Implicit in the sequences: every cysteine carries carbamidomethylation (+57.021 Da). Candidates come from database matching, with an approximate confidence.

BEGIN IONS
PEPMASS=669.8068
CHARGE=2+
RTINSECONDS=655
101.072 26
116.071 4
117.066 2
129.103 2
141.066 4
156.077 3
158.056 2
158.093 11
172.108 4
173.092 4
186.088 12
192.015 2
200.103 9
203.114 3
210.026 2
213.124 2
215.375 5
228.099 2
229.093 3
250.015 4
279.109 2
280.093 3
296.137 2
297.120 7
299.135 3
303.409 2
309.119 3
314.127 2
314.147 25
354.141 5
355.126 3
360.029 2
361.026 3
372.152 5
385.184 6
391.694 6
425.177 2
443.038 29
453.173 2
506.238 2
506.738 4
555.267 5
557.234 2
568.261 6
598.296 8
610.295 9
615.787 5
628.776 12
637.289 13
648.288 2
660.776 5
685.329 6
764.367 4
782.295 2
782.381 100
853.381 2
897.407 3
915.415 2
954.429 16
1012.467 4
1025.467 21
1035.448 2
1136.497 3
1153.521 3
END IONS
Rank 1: NAQAGDPSPRGDGP
Chance of being right: 0.99
Precursor mass error: +2.3 ppm | Backbone bonds with an ion: 9 of 13 | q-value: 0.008 | Protein match: Proline--tRNA ligase (proS, A0A0S4KUS5) | Residues: 385-398 | Precursor neutral mass: 1337.599 Da | Peptide ends: one end was not made by the enzyme | Order not shown by the fragments: N1-A2, P9-D12
Peak assignments:
116.071 → y1 +P
173.092 → y2 +G
598.296 → y6
685.329 → y7 +S
782.381 → y8 +P
391.694 → y8 2+
897.407 → y9 +D
954.429 → y10 +G
1025.467 → y11 +A
1153.521 → y12 +Q
186.088 → b2 +NA
314.147 → b3 +Q
385.184 → b4 +A
557.234 → b6 +GD
764.367 → y8-H2O
1136.497 → y12-NH3
568.261 → y12-H2O 2+
296.137 → b3-H2O
297.120 → b3-NH3
425.177 → b5-NH3
158.093 → a2
172.108 → internal AQ-CO
200.103 → internal AQ
372.152 → internal QAGD
610.295 → internal PSPRGD
101.072 → Imm-Q

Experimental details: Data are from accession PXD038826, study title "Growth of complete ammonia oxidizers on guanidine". Source species: Candidatus Nitrospira inopinata. For digestion, trypsin was used. Instrument: Q Exactive HF (fragmentation by HCD).